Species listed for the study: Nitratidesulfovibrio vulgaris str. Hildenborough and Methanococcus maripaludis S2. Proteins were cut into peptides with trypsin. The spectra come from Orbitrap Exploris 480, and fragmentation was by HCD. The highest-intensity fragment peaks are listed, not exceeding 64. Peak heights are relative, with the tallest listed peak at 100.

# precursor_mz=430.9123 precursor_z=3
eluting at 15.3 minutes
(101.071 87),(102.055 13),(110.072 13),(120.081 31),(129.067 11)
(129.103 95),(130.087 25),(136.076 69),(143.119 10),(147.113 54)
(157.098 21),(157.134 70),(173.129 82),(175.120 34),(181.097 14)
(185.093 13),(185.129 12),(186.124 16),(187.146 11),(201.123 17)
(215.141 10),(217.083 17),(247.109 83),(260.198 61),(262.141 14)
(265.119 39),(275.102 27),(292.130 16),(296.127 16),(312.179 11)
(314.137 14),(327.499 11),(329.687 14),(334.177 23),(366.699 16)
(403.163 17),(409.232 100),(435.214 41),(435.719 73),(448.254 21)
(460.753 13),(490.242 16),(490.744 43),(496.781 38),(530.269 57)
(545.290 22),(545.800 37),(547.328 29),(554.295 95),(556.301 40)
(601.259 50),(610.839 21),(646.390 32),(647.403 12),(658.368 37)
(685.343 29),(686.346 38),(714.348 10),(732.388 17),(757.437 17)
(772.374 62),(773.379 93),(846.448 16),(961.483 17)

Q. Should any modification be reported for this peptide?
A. None to report.

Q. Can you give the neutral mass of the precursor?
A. The m/z less the proton mass (1.00728), all multiplied by 3, is 1289.715 Da.

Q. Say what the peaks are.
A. 175.120 is y1, 530.269 is y6, 658.368 is y7, 329.687 is y7 2+, 757.437 is y8, 460.753 is y9 2+, 545.800 is y11 2+, 201.123 is b2, 173.129 is a2, 136.076 is imm. Y

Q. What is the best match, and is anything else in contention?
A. TVGIYVKGPGSGR (0.99)
Probable second peptide in the scan: EYQPSEFPHR (3+), giving 312.179 is y2, 409.232 is y3, 556.301 is y4, 685.343 is y5, 772.374 is y6